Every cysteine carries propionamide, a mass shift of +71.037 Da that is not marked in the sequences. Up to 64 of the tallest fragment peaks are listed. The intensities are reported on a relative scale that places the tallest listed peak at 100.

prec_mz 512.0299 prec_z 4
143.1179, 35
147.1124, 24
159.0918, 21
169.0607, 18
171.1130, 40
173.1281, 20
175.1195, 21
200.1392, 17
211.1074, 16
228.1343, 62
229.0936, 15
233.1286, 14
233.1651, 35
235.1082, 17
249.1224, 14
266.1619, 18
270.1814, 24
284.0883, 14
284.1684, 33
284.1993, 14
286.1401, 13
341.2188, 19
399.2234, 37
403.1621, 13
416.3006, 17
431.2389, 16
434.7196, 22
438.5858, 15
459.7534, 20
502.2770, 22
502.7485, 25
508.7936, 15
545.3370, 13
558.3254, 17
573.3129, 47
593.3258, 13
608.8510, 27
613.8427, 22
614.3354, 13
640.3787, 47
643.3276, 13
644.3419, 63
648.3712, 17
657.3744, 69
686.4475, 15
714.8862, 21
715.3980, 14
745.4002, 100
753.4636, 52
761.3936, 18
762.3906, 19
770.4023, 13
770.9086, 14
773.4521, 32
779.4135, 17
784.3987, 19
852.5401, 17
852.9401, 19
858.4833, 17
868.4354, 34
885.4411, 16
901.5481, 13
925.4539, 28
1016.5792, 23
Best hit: VQLFEDPTVDKEVEIRK 0.99
PTMs: none; Theoretical neutral mass: 2044.0841 Da; Precursor mass error: +3.1 ppm; Explained intensity: 31%; From protein: CDK-activating kinase assembly factor MAT1 (MNAT1, P51948); Protein positions: 60-76; Protein's organism: Homo sapiens; Residues the ladder does not order: V1-Q2, E12-V13, I15-R16
Peak assignments: 147.1124 [y1], 416.3006 [y3], 545.3370 [y4], 773.4521 [y6], 901.5481 [y7], 1016.5792 [y8], 508.7936 [y8^2+], 558.3254 [y9^2+], 608.8510 [y10^2+], 657.3744 [y11^2+], 438.5858 [y11^3+], 714.8862 [y12^2+], 779.4135 [y13^2+], 852.9401 [y14^2+], 228.1343 [b2], 341.2188 [b3], 648.3712 [y11-H2O^2+], 770.4023 [y13-H2O^2+], 770.9086 [y13-NH3^2+], 211.1074 [b2-NH3], 200.1392 [a2]

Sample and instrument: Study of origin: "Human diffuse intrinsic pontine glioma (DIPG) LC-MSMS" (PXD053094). The sample comes from Homo sapiens. Experimental condition: material: anti-Flag immunoprecipitate from whole-cell lysate; extract: Flag affinity pull-down, SDS-PAGE gel bands. The peptides result from digestion with trypsin. The peptide ions were fragmented by HCD; the mass spectrometer was Q Exactive HF.